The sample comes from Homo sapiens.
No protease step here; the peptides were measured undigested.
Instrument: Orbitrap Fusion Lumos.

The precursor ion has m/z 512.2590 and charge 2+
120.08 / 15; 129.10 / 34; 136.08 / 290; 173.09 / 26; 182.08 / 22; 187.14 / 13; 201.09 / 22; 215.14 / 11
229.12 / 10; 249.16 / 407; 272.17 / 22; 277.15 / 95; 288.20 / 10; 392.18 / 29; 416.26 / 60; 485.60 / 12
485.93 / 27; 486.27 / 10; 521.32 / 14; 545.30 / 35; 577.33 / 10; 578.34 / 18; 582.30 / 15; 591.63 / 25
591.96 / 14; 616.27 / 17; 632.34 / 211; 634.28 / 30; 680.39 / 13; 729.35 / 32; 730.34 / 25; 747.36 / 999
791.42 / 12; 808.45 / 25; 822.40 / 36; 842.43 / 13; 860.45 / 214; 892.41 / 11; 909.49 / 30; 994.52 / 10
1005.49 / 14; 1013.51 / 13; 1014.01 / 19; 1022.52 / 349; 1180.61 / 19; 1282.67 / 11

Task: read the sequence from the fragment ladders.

Neutral mass 1022.503 Da (precursor m/z 512.2590, 2+).

Reading the y ions from the C-terminus, with water plus a proton (19.018) as the start:
y2 288.20: +269.18 = a gap (could be L/I + R, in either order)
y3 416.26: +128.06 = Q
y4 545.30: +129.04 = E
y5 632.34: +87.04 = S
y6 747.36: +115.02 = D
y7 860.45: +113.09 = L/I
Whole peptide (MH+) minus the last y ion: 163.06 = Y

b series read N-terminus first; origin at a proton (1.007):
b2 277.15: +276.14 = a gap (could be L/I + Y, in either order)
b3 392.18: +115.03 = D
b? 892.41: +500.23 = a gap of unknown composition
From: last b ion; to: whole peptide (MH+ - H2O); difference: 113.09 = L/I

The complement of y 288.20 lies 156.09 from b 892.41: R

Spectrum assigned to YLDSEQRL (calc. 1022.503 Da). The masses do not tell L from I, so that choice is not read from the ladders.

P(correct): 99%
Peak labels: y2 288.20; y3 416.26; y4 545.30; y5 632.34; y6 747.36; y7 860.45; b2 277.15; b3 392.18; b7 892.41; y6-H2O 729.35; y6-NH3 730.34; y7-H2O 842.43; a2 249.16; LD internal 229.12; Imm-Y 136.08